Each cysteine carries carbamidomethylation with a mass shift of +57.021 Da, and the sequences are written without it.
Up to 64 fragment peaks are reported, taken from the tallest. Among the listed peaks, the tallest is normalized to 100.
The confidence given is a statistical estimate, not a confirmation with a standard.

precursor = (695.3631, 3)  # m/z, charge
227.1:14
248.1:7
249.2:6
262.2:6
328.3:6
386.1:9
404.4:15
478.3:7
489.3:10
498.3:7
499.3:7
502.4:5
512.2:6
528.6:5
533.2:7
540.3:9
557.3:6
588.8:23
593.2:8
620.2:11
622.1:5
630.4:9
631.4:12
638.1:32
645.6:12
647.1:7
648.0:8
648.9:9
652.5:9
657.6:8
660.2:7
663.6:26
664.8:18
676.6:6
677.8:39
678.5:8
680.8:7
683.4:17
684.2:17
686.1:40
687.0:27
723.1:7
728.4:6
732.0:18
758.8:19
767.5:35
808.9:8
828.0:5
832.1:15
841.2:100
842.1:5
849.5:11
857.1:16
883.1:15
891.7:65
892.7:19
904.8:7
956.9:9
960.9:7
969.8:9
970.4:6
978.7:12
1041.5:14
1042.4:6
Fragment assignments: 502.4 [y4]; 630.4 [y5 +Q]; 732.0 [y12++]; 767.5 [y13++ +A]; 841.2 [y14++ +F]; 891.7 [y15++ +T]; 956.9 [y16++ +M]; 657.6 [y17+++ +G]; 404.4 [b5]; 849.5 [b9]; 663.6 [b13++]; 969.8 [b18++]; 386.1 [b5-H2O]; 533.2 [b6-H2O]
Candidates:
1) GGGMTFAARPQNHEQKLNK	99%
PTMs: none; Molecular formula: C88H142N30O27S; Precursor mass error: +14.1 ppm; Explained intensity: 36%; Backbone bonds with an ion: 11 of 18; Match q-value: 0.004; Order taken from the database: A8-R9, P10-H13, K16-N18

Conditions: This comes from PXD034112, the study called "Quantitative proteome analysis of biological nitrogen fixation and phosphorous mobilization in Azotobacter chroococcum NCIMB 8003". Conditions of this sample: organism: Azotobacter chroococcum; strain: NCIMB 8003; material: cells. Protein cleavage by trypsin. Spectra were acquired by CID fragmentation; the instrument was Orbitrap Fusion. Expect fragment mass errors of up to 0.5 m/z.